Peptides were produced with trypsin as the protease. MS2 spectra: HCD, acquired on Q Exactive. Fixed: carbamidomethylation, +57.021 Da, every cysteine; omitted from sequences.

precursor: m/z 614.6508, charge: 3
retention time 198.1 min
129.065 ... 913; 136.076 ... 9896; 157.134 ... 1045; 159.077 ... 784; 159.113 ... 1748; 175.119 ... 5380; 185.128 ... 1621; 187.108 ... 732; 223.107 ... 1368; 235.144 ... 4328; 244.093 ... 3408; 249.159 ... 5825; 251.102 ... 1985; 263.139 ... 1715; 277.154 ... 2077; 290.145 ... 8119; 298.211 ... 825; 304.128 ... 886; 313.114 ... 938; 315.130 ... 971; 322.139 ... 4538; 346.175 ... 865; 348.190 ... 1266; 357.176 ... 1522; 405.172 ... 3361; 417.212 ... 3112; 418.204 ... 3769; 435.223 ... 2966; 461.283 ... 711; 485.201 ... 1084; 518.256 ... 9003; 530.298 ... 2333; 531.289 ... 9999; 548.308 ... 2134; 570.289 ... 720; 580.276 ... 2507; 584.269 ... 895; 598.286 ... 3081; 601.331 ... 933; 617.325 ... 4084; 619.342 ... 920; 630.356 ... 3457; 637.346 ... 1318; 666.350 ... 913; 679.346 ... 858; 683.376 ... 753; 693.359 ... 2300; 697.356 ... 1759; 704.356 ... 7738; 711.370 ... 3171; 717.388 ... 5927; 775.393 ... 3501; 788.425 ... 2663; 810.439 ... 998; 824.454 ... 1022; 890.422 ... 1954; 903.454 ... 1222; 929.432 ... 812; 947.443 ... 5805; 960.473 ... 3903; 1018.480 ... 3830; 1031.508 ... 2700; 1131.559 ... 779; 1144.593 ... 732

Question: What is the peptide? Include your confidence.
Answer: YISYALLAGDASVLDDR
Conf.: 95%

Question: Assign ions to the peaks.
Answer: 129.065 is int. AG; 136.076 is Y immonium; 157.134 is int. AL-28; 159.077 is int. AS; 159.113 is int. SV-28; 175.119 is y1; 185.128 is int. AL; 187.108 is int. SV; 223.107 is int. SY-28; 244.093 is int. AGD; 249.159 is a2; 251.102 is int. SY; 277.154 is b2; 290.145 is y2; 298.211 is int. ALL; 304.128 is int. SYA-18; 315.130 is int. AGDA; 322.139 is int. SYA; 346.175 is b3-18; 348.190 is int. YAL; 357.176 is int. LAGD; 405.172 is y3; 435.223 is int. ISYA; 518.256 is y4; 570.289 is a5; 580.276 is b5-18; 598.286 is b5; 617.325 is y5; 683.376 is a6; 693.359 is b6-18; 704.356 is y6; 711.370 is b6; 775.393 is y7; 824.454 is b7; 890.422 is y8; 929.432 is y9-18; 947.443 is y9; 1018.480 is y10; 1131.559 is y11

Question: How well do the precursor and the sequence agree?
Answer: The calculated value is m/z 614.6475, and the resulting error is +5.4 ppm.